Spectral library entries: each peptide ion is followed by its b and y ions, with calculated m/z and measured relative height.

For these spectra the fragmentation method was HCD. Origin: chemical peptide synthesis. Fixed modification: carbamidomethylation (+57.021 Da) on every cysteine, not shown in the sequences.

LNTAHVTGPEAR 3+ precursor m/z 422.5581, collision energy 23
175.119 -> 0.04 y1+
228.134 -> 0.16 b2+
236.629 -> 0.10 y4++
246.156 -> 0.06 y2+
265.140 -> 0.03 y5++
269.143 -> 0.02 b5++
315.664 -> 0.03 y6++
318.677 -> 0.03 b6++
365.198 -> 0.02 y7++
375.199 -> 0.03 y3+
400.219 -> 0.03 b4+
433.728 -> 0.22 y8++
469.246 -> 0.11 y9++
472.251 -> 0.08 y4+
510.759 -> 0.05 b10++
519.770 -> 0.71 y10++
529.273 -> 0.17 y5+
537.278 -> 0.05 b5+
576.791 -> 1.00 y11++
630.321 -> 0.23 y6+
729.389 -> 0.07 y7+
866.448 -> 0.02 y8+

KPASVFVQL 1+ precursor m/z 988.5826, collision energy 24
226.155 -> 0.02 b2+
260.160 -> 0.03 y2+
297.192 -> 0.03 b3+
359.229 -> 0.02 y3+
384.224 -> 0.04 b4+
483.293 -> 0.31 b5+
506.297 -> 0.01 y4+
630.361 -> 0.30 b6+
692.398 -> 0.01 y6+
729.429 -> 1.00 b7+
763.435 -> 0.07 y7+
857.488 -> 0.60 b8+
860.488 -> 0.14 y8+

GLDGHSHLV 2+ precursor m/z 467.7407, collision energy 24
118.086 -> 0.08 y1+
171.113 -> 0.26 b2+
228.134 -> 0.01 y4++
231.170 -> 0.10 y2+
286.140 -> 0.01 b3+
296.664 -> 0.03 y5++
325.174 -> 0.09 y6++
352.659 -> 0.07 b7++
368.229 -> 0.03 y3+
382.688 -> 0.96 y7++
409.201 -> 0.51 b8++
439.230 -> 0.12 y8++
455.261 -> 0.07 y4+
480.220 -> 0.05 b5+
567.252 -> 0.01 b6+
592.320 -> 0.06 y5+
649.342 -> 0.07 y6+
704.311 -> 0.25 b7+
764.369 -> 1.00 y7+
817.395 -> 0.07 b8+

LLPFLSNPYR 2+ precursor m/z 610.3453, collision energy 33
175.119 -> 0.06 y1+
227.175 -> 0.12 b2+
324.228 -> 0.01 b3+
338.182 -> 0.01 y2+
375.201 -> 0.01 y6++
435.235 -> 0.20 y3+
448.735 -> 0.01 y7++
471.297 -> 0.02 b4+
497.261 -> 0.89 y8++
549.278 -> 0.14 y4+
553.803 -> 0.02 y9++
584.381 -> 0.01 b5+
636.310 -> 0.62 y5+
749.394 -> 1.00 y6+
896.462 -> 0.56 y7+
993.515 -> 0.76 y8+
1106.599 -> 0.01 y9+

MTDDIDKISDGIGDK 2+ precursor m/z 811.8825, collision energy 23
147.113 -> 0.32 y1+
319.161 -> 0.61 y3+
463.149 -> 0.39 b4+
489.267 -> 1.00 y5+
576.233 -> 0.41 b5+
604.294 -> 0.09 y6+
638.325 -> 0.37 y12++
691.326 -> 0.44 y7+
695.838 -> 0.38 y13++
746.362 -> 0.55 y14++
804.410 -> 0.60 y8+
1047.532 -> 0.65 y10+
1134.498 -> 0.79 b10+
1160.616 -> 0.15 y11+
1304.604 -> 0.34 b12+

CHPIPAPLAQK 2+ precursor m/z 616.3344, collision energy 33
147.113 -> 0.12 y1+
275.171 -> 0.05 y2+
298.097 -> 1.00 b2+
346.208 -> 0.09 y3+
362.721 -> 0.01 y7++
387.192 -> 0.06 b7++
395.150 -> 0.08 b3+
508.234 -> 0.14 b4+
536.319 -> 0.03 y10++
556.345 -> 0.34 y5+
627.382 -> 0.04 y6+
676.324 -> 0.10 b6+
724.435 -> 0.65 y7+
837.519 -> 0.06 y8+
886.460 -> 0.04 b8+
934.572 -> 0.57 y9+
957.497 -> 0.06 b9+
1085.556 -> 0.01 b10+

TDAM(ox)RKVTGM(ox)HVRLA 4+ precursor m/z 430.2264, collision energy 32
203.139 -> 0.04 y2+
217.082 -> 0.39 b2+
288.119 -> 0.05 b3+
298.187 -> 0.42 y5++
359.240 -> 0.45 y3+
371.705 -> 0.07 y6++
375.179 -> 0.03 b10+++
400.216 -> 0.07 y7++
450.740 -> 0.21 y8++
458.309 -> 1.00 y4+
477.595 -> 0.12 y12+++
488.748 -> 0.06 b9++
500.274 -> 0.13 y9++
501.275 -> 0.66 y13+++
539.617 -> 0.73 y14+++
564.321 -> 0.07 y10++
595.367 -> 0.59 y5+
742.403 -> 0.04 y6+
799.424 -> 0.06 y7+
900.472 -> 0.04 y8+

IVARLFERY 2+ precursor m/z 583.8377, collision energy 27
182.081 -> 0.91 y1+
213.160 -> 0.41 b2+
338.182 -> 0.52 y2+
440.298 -> 0.13 b4+
477.761 -> 0.10 y7++
493.301 -> 1.00 b8++
553.382 -> 0.08 b5+
614.293 -> 0.15 y4+
700.450 -> 0.10 b6+
727.377 -> 0.30 y5+
829.493 -> 0.72 b7+

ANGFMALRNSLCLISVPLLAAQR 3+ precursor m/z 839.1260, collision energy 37
175.119 -> 0.12 y1+
186.087 -> 0.06 b2+
374.215 -> 0.06 y3+
384.740 -> 0.07 y7++
445.252 -> 0.11 y4+
558.336 -> 0.14 y5+
668.318 -> 0.03 b12++
671.420 -> 0.08 y6+
768.473 -> 1.00 y7+
867.541 -> 0.11 y8+
954.573 -> 0.43 y9+
998.080 -> 0.04 y18++
1067.657 -> 0.10 y10+
1175.599 -> 0.09 b11+
1335.630 -> 0.06 b12+
1340.772 -> 0.05 y12+
1448.714 -> 0.05 b13+

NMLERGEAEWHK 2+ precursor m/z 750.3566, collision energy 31
147.113 -> 0.12 y1+
246.091 -> 0.09 b2+
284.172 -> 0.43 y2+
359.175 -> 0.05 b3+
470.251 -> 0.19 y3+
488.217 -> 0.03 b4+
506.752 -> 0.04 y8++
515.735 -> 0.04 b9++
599.294 -> 0.04 y4+
608.774 -> 0.04 b10++
627.815 -> 0.03 y10++
644.318 -> 0.06 b5+
670.331 -> 0.04 y5+
677.304 -> 0.33 b11++
830.383 -> 0.09 b7+
856.395 -> 0.04 y7+
901.420 -> 0.08 b8+
1012.496 -> 0.04 y8+
1030.462 -> 1.00 b9+
1141.538 -> 0.03 y9+
1216.542 -> 0.84 b10+
1254.623 -> 0.04 y10+
1353.600 -> 0.12 b11+

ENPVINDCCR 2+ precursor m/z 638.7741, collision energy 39
175.119 -> 0.19 y1+
244.093 -> 0.40 b2+
335.150 -> 0.08 y2+
341.146 -> 0.07 b3+
440.214 -> 0.02 b4+
495.180 -> 0.67 y3+
517.231 -> 0.02 y8++
610.207 -> 0.20 y4+
724.250 -> 0.71 y5+
837.334 -> 1.00 y6+
936.403 -> 0.30 y7+
1033.455 -> 0.33 y8+

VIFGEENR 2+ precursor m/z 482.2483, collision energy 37
175.119 -> 0.13 y1+
213.160 -> 0.15 b2+
289.162 -> 0.21 y2+
376.172 -> 0.01 y6++
418.204 -> 0.12 y3+
547.247 -> 0.07 y4+
604.269 -> 0.45 y5+
751.337 -> 1.00 y6+
864.421 -> 0.07 y7+

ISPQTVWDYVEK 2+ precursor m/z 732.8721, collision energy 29
147.113 -> 0.21 y1+
201.123 -> 0.18 b2+
276.155 -> 0.11 y2+
426.235 -> 0.07 b4+
538.287 -> 0.10 y4+
632.814 -> 1.00 y10++
653.314 -> 0.11 y5+
676.330 -> 0.11 y11++
812.430 -> 0.05 b7+
839.393 -> 0.31 y6+
938.462 -> 0.16 y7+
1039.510 -> 0.38 y8+
1167.568 -> 0.11 y9+
1264.621 -> 0.14 y10+
1318.631 -> 0.04 b11+

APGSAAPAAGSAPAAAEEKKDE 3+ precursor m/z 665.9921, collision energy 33
148.060 -> 0.06 y1+
169.097 -> 0.79 b2+
226.119 -> 0.14 b3+
260.142 -> 0.01 y4++
263.087 -> 0.08 y2+
313.151 -> 0.41 b4+
384.188 -> 0.70 b5+
389.185 -> 0.02 y6++
391.182 -> 0.32 y3+
424.703 -> 0.09 y7++
455.225 -> 0.70 b6+
460.222 -> 0.13 y8++
495.741 -> 0.09 y9++
519.277 -> 0.34 y4+
544.267 -> 1.00 y10++
552.278 -> 0.16 b7+
579.786 -> 0.09 y11++
623.315 -> 0.51 b8+
648.320 -> 0.22 y5+
651.812 -> 0.07 y13++
687.331 -> 0.11 y14++
694.352 -> 0.19 b9+
722.849 -> 0.05 y15++
751.373 -> 0.21 b10+
771.376 -> 0.76 y16++
777.362 -> 0.19 y6+
806.894 -> 0.15 y17++
838.405 -> 0.24 b11+
842.413 -> 0.02 y18++
848.400 -> 0.33 y7+
909.442 -> 0.30 b12+
914.440 -> 0.06 y20++
919.437 -> 0.37 y8+
990.474 -> 0.27 y9+
1087.527 -> 0.92 y10+
1158.564 -> 0.09 y11+
1245.596 -> 0.06 y12+
1302.617 -> 0.14 y13+
1373.654 -> 0.10 y14+
1444.691 -> 0.05 y15+
1541.744 -> 0.07 y16+